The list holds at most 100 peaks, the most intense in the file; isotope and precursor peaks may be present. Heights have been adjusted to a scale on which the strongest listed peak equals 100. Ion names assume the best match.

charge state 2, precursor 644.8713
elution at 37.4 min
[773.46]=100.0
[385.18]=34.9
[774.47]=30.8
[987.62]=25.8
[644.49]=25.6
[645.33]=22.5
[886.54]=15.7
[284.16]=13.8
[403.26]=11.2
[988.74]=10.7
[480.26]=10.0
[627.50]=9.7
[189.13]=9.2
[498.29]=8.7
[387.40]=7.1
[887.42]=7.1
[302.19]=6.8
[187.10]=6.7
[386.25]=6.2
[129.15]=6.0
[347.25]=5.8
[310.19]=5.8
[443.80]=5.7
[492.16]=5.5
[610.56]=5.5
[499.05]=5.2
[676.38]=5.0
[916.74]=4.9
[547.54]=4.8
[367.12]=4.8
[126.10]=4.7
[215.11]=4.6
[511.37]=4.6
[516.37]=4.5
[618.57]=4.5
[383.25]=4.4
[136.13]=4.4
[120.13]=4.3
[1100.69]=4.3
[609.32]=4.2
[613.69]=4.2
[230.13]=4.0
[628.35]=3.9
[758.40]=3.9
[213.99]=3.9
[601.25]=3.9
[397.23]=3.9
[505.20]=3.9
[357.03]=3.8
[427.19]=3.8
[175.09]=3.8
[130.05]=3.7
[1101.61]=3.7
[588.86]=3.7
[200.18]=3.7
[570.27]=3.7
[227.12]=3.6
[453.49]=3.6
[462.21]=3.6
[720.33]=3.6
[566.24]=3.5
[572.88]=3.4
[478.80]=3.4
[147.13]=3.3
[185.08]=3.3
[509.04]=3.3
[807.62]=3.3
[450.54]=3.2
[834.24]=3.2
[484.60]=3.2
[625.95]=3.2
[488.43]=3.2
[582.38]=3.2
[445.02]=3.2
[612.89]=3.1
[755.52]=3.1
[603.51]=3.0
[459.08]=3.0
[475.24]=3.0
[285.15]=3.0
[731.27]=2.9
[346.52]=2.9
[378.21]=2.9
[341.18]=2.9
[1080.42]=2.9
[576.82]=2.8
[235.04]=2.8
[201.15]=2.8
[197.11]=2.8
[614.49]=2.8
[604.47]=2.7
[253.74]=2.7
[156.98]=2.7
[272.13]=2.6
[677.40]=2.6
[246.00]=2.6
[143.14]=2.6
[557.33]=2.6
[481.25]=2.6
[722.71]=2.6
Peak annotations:
y1	147.13
y3	347.25
y6	676.38
y7	773.46
y8	886.54
y9	987.62
y10	1100.69
b2	189.13
b3	302.19
b4	403.26
b5	516.37
y1-H2O	129.15
y7-H2O	755.52
b3-H2O	284.16
b4-H2O	385.18
b5-H2O	498.29
b4-H2O isotope	386.25
y6 isotope	677.40
y7 isotope	774.47
y8 isotope	887.42
y9 isotope	988.74
y10 isotope	1101.61
Match: TSITIPESLTVK
Confidence: confident
PTMs: none; Calculated monoisotopic mass: 1287.7286 Da; Mass error: -0.4 ppm; Matched intensity: 48%; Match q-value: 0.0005; Organism: Ruminiclostridium cellulolyticum; Peptide ends: one end was not made by the enzyme

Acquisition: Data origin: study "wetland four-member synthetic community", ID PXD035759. The digest was prepared with trypsin. Spectra were recorded on LTQ Orbitrap Elite using HCD fragmentation. Fragment m/z values are accurate only to about 0.5.